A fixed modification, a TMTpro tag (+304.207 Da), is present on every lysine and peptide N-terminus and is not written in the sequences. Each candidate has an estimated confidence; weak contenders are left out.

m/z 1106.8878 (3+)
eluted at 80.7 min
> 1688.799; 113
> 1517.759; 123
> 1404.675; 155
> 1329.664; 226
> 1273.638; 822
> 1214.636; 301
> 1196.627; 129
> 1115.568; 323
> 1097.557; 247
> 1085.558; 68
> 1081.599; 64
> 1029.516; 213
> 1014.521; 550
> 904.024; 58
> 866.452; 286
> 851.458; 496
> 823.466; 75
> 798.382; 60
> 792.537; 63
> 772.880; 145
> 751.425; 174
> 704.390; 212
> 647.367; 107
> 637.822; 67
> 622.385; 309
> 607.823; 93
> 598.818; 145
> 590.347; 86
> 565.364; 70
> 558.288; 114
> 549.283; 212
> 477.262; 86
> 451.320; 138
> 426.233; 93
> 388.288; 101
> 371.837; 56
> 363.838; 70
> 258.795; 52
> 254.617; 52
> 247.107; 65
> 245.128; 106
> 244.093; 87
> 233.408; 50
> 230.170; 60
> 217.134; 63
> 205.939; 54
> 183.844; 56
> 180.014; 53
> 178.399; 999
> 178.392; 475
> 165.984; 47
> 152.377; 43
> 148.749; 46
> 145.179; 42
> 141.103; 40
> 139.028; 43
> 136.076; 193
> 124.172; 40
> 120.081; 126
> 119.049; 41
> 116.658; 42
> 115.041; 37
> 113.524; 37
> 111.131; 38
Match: GDLGGFYTVDQSSGILMPFYDEGNK - almost certain, 99%
Mods: only the fixed ones
Molecular formula: C137[13C]14H226N30[15N]4O47S
Monoisotopic mass: 3317.6411 Da
Explained intensity: 60%
Protein match: Coronin-like protein (CRN1, Q06440)
Measured neutral mass: 3317.642 Da
Stretches of unproven order: G1-D2, Q11-G14, P18-F19
Peak identities:
451.320 → y1
565.364 → y2
622.385 → y3
751.425 → y4
866.452 → y5
1029.516 → y6
1273.638 → y8
1404.675 → y9
1517.759 → y10
477.262 → b2
590.347 → b3
647.367 → b4
704.390 → b5
851.458 → b6
1014.521 → b7
1115.568 → b8
1214.636 → b9
1329.664 → b10
1688.799 → b14
1097.557 → b8-H2O
1196.627 → b9-H2O
823.466 → a6
217.134 → int PF-CO
244.093 → int DQ
245.128 → int PF
120.081 → imm. F
136.076 → imm. Y

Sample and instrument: organism=Saccharomyces cerevisiae. Sample details: strain: W303; material: cells; genotype: wild type; medium: YEPD (yeast extract, peptone, glucose); method: TMT isobaric labelling. Enzymatic digestion was performed using trypsin. For these spectra the fragmentation method was HCD.